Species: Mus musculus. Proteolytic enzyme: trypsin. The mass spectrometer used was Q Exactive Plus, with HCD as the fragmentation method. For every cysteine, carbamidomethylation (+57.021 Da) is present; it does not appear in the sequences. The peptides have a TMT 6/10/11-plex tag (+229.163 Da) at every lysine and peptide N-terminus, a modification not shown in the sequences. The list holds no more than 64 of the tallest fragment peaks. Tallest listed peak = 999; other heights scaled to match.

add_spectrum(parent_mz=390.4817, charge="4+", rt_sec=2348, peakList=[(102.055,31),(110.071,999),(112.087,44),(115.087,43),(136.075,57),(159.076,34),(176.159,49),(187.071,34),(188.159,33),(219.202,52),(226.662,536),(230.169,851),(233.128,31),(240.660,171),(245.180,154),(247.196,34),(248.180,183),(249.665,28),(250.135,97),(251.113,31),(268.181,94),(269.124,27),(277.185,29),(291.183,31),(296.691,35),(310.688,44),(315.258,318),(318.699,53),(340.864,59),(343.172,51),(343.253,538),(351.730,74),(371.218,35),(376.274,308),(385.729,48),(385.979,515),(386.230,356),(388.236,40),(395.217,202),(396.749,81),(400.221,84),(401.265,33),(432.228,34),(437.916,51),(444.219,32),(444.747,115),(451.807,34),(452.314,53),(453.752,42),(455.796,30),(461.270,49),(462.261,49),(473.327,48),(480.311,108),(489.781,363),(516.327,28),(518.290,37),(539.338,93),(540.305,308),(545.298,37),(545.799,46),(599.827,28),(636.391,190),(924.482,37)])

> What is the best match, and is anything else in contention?
  IHTGERPYK	98%

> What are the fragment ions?
376.27 [y1], 539.34 [y2], 636.39 [y3], 318.70 [y3^2], 396.75 [y4^2], 461.27 [y5^2], 489.78 [y6^2], 540.31 [y7^2], 343.25 [b1], 480.31 [b2], 240.66 [b2^2], 291.18 [b3^2], 462.26 [b6^2], 340.86 [b7^3], 395.22 [b8^3], 388.24 [y4-17^2], 599.83 [y8-18^2], 310.69 [b4-18^2], 453.75 [b6-17^2], 315.26 [a1], 452.31 [a2], 385.98 [parent-18^4], 159.08 [internal-TG], 187.07 [internal-GE], 343.17 [internal-GER], 444.22 [internal-TGER], 102.06 [imm. E], 110.07 [imm. H], 112.09 [imm. R-17], 136.08 [imm. Y], 230.17 [tag ion], 386.23 [parent-18^4+i]

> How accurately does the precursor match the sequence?
By calculation the m/z is 390.4831, which means an error of -3.6 ppm.

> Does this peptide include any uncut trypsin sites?
Missed cleavages: none.